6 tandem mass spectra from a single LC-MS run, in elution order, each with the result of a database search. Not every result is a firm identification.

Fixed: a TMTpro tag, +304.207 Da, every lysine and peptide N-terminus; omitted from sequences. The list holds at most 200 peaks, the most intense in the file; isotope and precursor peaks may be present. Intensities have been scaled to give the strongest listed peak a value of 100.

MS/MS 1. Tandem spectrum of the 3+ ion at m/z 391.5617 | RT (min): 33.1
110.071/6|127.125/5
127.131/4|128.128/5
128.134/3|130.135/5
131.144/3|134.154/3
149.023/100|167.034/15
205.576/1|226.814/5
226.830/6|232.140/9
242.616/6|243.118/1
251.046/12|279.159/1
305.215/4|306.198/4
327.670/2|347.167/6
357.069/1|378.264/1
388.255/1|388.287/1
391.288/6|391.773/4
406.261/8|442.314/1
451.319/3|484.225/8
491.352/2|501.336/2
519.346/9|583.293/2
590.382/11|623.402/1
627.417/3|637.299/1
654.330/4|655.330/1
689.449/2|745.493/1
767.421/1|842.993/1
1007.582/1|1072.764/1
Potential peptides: none found

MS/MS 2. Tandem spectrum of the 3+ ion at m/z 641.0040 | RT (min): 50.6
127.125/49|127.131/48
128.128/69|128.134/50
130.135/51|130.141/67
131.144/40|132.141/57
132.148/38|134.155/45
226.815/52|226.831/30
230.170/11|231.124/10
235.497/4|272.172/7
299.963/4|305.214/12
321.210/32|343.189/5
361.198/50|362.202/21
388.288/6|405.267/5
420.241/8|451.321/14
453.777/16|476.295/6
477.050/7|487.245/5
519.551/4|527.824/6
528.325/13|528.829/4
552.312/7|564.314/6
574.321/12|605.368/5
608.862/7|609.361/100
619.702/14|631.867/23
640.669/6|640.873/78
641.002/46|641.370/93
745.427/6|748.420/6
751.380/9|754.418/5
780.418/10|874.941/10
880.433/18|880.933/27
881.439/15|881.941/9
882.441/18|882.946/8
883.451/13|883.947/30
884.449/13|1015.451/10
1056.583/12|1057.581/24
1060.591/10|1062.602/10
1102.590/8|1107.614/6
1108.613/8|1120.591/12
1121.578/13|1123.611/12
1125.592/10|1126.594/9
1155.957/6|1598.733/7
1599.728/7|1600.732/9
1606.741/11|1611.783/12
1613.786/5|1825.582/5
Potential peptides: unknown

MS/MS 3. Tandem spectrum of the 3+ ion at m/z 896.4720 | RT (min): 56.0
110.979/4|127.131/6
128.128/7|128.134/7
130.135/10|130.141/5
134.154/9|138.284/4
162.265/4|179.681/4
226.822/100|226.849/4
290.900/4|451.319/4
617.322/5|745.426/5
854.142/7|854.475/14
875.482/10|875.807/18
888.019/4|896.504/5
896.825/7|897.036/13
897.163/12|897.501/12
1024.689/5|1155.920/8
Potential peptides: unassigned

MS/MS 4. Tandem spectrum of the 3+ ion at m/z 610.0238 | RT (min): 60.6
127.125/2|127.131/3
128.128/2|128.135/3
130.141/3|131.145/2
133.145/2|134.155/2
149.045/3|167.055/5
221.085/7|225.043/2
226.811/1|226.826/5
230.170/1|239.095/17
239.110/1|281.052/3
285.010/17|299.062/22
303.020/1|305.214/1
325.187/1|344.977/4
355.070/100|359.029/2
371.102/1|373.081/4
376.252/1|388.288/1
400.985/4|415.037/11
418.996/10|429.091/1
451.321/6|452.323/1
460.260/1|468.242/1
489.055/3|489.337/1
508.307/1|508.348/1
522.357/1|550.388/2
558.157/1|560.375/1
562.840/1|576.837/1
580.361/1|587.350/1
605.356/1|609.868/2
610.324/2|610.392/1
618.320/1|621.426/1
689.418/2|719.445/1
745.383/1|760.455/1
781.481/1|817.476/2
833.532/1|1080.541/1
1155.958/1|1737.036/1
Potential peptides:
1. ALAFARAENEK	55%
Ions assigned:
451.32: y1
128.14: tag reporter
130.14: tag reporter
127.13: tag reporter
131.15: tag reporter
689.42: b4-H2O
134.16: tag reporter
128.13: tag reporter
133.15: tag reporter
127.13: tag reporter
560.38: b3
580.36: y2
452.32: y1 13C
305.21: intact tag
760.46: b5-H2O
376.25: b1
489.34: b2

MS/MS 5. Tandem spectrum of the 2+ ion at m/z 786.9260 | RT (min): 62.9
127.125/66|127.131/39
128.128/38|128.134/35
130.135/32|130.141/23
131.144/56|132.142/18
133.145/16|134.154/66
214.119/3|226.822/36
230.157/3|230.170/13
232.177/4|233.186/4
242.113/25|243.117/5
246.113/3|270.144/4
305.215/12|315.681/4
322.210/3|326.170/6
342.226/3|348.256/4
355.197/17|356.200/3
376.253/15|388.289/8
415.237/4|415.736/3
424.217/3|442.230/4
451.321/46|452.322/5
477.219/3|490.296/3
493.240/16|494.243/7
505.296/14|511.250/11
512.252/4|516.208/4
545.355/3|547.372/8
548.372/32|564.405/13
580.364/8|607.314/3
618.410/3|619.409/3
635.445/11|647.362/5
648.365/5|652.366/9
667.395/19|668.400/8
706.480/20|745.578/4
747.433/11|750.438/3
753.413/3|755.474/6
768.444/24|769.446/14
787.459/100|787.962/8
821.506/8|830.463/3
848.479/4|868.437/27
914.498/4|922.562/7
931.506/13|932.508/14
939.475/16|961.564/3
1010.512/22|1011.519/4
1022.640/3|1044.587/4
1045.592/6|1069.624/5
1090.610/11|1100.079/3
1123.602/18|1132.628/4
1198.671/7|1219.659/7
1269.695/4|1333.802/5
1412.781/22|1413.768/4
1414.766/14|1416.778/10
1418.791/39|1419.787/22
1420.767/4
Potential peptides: unidentified

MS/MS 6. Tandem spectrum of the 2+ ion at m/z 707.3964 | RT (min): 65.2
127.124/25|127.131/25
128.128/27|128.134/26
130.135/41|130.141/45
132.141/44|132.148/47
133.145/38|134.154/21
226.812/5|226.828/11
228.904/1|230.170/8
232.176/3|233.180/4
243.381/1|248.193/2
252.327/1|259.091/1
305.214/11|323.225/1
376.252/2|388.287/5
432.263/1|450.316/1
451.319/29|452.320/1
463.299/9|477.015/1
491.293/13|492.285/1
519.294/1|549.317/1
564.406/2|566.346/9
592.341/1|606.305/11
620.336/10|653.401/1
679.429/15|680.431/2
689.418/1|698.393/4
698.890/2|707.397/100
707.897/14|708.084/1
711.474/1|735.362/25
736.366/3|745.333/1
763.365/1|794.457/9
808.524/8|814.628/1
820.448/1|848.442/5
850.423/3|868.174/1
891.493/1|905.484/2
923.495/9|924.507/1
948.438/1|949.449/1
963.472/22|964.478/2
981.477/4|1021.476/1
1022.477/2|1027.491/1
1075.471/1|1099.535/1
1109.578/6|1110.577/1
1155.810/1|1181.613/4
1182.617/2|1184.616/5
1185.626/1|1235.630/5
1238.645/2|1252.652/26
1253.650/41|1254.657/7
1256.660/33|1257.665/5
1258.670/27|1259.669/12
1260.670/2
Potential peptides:
1. MSPDDLK	40%
Ions assigned:
707.40: p++
132.15: tag reporter
130.14: tag reporter
132.14: tag reporter
130.14: tag reporter
133.15: tag reporter
451.32: y1
128.13: tag reporter
128.13: tag reporter
735.36: b4
127.12: tag reporter
127.13: tag reporter
963.47: b6
134.15: tag reporter
679.43: y3
707.90: p++ 13C
305.21: intact tag
620.34: b3
794.46: y4
698.39: p-H2O++
736.37: b4 13C
964.48: b6 13C
564.41: y2
680.43: y3 13C
698.89: p-H2O++ 13C
592.34: a3
452.32: y1 13C
891.49: y5
Probable second peptide in the scan: ADDPFIK (2+), giving b3 606.31, y3 711.47, y4 808.52, b5 850.42

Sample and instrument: The sample derives from Bdellovibrio bacteriovorus HD100. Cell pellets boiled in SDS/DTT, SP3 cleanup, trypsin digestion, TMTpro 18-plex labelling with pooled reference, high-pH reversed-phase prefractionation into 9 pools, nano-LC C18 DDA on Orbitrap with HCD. Experimental condition: strain: HD100 and K-12 MG1655; material: cell pellet; genotype: wild type; medium: Ca/HEPES buffer. Protease: trypsin. Acquired on Orbitrap Fusion Lumos.